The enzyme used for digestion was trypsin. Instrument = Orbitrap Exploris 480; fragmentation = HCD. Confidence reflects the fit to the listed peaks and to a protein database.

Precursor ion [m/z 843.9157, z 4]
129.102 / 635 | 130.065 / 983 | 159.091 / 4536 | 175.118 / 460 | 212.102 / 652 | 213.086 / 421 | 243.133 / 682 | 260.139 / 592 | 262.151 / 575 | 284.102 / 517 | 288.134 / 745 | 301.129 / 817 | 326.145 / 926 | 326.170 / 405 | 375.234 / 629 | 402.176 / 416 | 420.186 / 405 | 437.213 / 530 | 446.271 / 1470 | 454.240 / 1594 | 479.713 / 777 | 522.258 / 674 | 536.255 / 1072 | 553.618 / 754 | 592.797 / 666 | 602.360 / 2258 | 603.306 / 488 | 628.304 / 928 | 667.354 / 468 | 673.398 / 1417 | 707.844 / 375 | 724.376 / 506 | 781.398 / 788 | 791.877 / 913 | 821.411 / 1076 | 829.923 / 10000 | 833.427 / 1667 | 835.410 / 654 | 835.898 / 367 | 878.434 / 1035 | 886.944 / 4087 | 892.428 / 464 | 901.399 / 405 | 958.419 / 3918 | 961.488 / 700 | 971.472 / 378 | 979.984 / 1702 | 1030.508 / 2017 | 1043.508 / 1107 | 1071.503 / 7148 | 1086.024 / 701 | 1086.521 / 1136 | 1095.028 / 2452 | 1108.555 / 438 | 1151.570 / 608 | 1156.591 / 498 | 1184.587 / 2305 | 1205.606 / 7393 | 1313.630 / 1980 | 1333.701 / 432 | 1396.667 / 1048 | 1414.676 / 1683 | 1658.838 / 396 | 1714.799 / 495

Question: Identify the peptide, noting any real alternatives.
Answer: DNRIESEGGLIETWNPNNKPFQC[Carbamidomethyl]AGVALSR
Posterior probability: 0.99

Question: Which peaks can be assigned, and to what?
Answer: 175.118 y1, 262.151 y2, 375.234 y3, 446.271 y4, 602.360 y6, 673.398 y7, 833.427 y8, 961.488 y9, 1108.555 y10, 1205.606 y11, 603.306 y11^2, 1333.701 y12, 667.354 y12^2, 724.376 y13^2, 781.398 y14^2, 1658.838 y15, 829.923 y15^2, 553.618 y15^3, 886.944 y16^2, 979.984 y17^2, 1030.508 y18^2, 1095.028 y19^2, 1151.570 y20^2, 628.304 b5, 901.399 b8, 958.419 b9, 479.713 b9^2, 1071.503 b10, 536.255 b10^2, 1184.587 b11, 592.797 b11^2, 1313.630 b12, 1414.676 b13, 707.844 b13^2, 1714.799 b15, 821.411 y15-17^2, 878.434 y16-17^2, 971.472 y17-17^2, 1086.024 y19-18^2, 1396.667 b13-18, 791.877 b14-18^2, 1043.508 a10, 1156.591 a11, 212.102 internal NP, 243.133 internal IE, 260.139 internal TW-28, 288.134 internal TW, 301.129 internal WN, 326.145 internal NPN, 402.176 internal TWN, 454.240 internal PNNK, 159.091 W immonium, 1086.521 y19-18^2 iso1

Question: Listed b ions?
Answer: b5, b8, b9, b10, b11, b12, b13 and b15.

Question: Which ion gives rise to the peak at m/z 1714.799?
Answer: m/z 1714.799 is b15: the first 15 residues (DNRIESEGGLIETWN), charge 1+.

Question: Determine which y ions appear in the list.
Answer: y1, y2, y3, y4, y6, y7, y8, y9, y10, y11, y12, y13, y14, y15, y16, y17, y18, y19 and y20.